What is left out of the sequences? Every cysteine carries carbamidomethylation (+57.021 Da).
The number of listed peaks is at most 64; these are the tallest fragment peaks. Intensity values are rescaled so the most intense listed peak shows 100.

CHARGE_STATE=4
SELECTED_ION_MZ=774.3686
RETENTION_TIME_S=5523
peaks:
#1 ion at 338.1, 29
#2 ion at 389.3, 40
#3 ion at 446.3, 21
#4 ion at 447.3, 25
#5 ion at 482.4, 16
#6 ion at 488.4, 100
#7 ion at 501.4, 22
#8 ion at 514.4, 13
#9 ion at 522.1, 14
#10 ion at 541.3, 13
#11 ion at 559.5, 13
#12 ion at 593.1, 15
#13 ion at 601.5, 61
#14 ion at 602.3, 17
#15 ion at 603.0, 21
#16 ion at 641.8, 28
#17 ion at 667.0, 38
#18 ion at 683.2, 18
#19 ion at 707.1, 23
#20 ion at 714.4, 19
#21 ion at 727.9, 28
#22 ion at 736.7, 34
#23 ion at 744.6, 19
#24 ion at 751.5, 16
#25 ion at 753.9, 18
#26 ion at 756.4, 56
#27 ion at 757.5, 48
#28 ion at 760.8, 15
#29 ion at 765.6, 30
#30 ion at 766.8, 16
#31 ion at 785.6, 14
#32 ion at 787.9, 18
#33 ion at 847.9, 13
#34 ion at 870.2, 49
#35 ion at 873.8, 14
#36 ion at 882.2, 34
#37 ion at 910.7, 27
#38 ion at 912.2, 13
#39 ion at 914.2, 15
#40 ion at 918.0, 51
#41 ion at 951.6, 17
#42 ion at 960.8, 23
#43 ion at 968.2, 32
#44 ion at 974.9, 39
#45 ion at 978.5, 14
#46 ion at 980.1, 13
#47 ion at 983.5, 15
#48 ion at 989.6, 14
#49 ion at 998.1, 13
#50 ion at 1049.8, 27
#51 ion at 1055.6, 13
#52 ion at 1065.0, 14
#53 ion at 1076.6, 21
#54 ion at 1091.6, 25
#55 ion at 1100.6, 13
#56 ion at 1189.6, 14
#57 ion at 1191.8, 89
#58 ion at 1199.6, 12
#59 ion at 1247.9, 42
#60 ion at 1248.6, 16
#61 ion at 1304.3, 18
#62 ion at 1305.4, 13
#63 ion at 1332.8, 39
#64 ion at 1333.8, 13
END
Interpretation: FMADHTLQCVEPEFECWEALLVTLR
Posterior probability: 90%
Molecular formula: C138H208N34O41S3; Calculated mass: 3093.4398 Da; Precursor mass error: +1.8 ppm; Share of listed intensity explained: 31%; Source protein: Uncharacterized protein (Tb05.1P6.750, Q57ZP8); Protein positions: 550-574; Taxon: Trypanosoma brucei; Stretches of unproven order: M2-E11, P12-E15, W17-E18, T23-R25
Annotation: 389.3 [y3], 488.4 [y4], 601.5 [y5], 714.4 [y6], 785.6 [y7], 1100.6 [y9], 882.2 [y14(2+)], 983.5 [y24(3+)], 1332.8 [b11], 667.0 [b11(2+)], 918.0 [b15(2+)], 998.1 [b16(2+)], 1247.9 [b20(2+)], 1304.3 [b21(2+)], 1333.8 [b11 iso1]

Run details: Species sampled: Trypanosoma brucei brucei TREU927. Affinity-purified small subunit assembly intermediate of the Trypanosoma brucei mitochondrial ribosome was analysed by LC-MS/MS to inventory mitoribosomal proteins and maturation factors. The inventory supported a cryo-EM structure. No comparison groups are designed. The sample: strain: TREU927; material: affinity-purified mitoribosomal small subunit assembly intermediate. The protease used was trypsin. What were the spectra measured on? LTQ Orbitrap Elite. Low-resolution MS/MS; allow 0.5 m/z on fragment masses.